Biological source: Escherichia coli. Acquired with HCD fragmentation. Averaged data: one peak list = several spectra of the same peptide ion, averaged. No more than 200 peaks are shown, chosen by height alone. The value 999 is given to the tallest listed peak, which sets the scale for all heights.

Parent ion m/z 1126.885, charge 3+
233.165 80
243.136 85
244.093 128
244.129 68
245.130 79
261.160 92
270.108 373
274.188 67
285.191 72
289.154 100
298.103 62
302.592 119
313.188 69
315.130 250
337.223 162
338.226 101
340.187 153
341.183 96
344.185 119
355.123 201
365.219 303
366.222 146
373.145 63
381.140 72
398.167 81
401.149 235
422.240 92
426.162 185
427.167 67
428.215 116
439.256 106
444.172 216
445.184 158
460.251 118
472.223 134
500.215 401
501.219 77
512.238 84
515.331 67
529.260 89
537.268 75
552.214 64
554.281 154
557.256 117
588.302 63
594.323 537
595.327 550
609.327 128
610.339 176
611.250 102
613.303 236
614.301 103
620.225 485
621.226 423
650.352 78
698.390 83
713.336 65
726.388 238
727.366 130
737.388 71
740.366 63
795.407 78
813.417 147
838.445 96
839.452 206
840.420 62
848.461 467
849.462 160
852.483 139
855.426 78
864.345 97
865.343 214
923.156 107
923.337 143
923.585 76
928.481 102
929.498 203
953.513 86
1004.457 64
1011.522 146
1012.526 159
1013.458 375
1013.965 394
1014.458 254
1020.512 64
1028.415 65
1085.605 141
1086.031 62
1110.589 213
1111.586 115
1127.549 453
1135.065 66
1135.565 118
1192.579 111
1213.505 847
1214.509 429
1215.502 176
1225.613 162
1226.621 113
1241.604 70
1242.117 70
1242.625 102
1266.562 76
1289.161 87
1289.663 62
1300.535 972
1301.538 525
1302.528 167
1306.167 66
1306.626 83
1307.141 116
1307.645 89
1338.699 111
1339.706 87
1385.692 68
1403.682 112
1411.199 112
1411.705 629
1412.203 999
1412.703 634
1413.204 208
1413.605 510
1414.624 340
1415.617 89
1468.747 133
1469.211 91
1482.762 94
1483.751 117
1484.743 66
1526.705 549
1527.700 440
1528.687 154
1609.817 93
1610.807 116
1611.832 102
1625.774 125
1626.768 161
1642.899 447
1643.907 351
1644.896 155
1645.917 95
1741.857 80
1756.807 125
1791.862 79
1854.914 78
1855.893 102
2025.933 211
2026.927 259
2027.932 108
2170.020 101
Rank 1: EDAGALPIEVDVSNLN[Deamidated]MGDVIDVYPYKGEVR
How sure: 0.85
Mods: deamidation on N16; Monoisotopic mass: 3377.6337 Da; Explained intensity: 24%; From protein: Aconitate hydratase B (acnB, P36683); Species: Escherichia coli; Order not shown by the fragments: E1-A5, P7-I8, E9-V10, S13-L15, N16-M17, G18-V20, P25-K27, G28-E29, V30-R31
Fragment ions: y2+ 274.188, b3-H2O+ 298.103, b4-H2O+ 355.123, b5-H2O+ 426.162, b5-H2O+ 13C 427.167, b5+ 444.172, y4+ 460.251, a6+ 529.260, b6+ 557.256, y7+ 848.461, y7+ 13C 849.462, y8+ 1011.522, y8+ 13C 1012.526, y9+ 1110.589, y9+ 13C 1111.586, y20++ 1135.065, y20++ 13C 1135.565, y21++ 1192.579, y10+ 1225.613, y10+ 13C 1226.621, y23++ 1306.626, y23++ 13C 1307.141, y23++ 13C2 1307.645, y11+ 1338.699, y11+ 13C 1339.706, y25++ 1411.705, y25++ 13C 1412.203, y25++ 13C2 1412.703, y25++ 13C3 1413.204, y14+ 1609.817, y14+ 13C 1610.807, y14+ 13C2 1611.832, y16+ 1855.893, y19+ 2170.020